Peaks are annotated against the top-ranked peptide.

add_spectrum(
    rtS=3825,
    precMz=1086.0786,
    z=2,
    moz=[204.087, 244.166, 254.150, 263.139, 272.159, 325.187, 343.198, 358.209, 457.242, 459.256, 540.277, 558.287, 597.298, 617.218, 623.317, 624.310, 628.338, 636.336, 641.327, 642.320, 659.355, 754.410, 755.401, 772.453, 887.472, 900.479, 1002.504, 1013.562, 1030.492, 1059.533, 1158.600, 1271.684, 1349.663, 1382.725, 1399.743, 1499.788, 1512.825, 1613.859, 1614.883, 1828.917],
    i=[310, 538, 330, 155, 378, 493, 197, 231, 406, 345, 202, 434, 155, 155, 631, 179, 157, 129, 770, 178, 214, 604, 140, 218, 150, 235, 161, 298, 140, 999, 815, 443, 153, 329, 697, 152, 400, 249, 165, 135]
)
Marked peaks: 244.166 [y2], 254.150 [b2-H2O], 272.159 [b2], 325.187 [b3-H2O], 343.198 [b3], 358.209 [y3], 457.242 [b4], 459.256 [y4], 540.277 [b5-H2O], 558.287 [b5], 641.327 [b6-H2O], 754.410 [b7-H2O], 755.401 [b7-NH3], 772.453 [y7], 900.479 [b8], 1002.504 [y9], 1013.562 [b9], 1059.533 [y10], 1158.600 [y11], 1271.684 [y12], 1382.725 [y13-NH3], 1399.743 [y13], 1512.825 [y14]
Sequence: [Carbamidomethyl]-ITANTTIQIVGDDLTVTNPK
Confidence: moderate, 70%
Other candidates: anything else (very low, 30%)

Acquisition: The sample material stems from Psylliodes chrysocephalus. Recorded for this sample: material: whole body, adult females (pool of 4). Proteins were proteolysed with trypsin. Spectra were acquired by HCD fragmentation; the instrument was Q Exactive.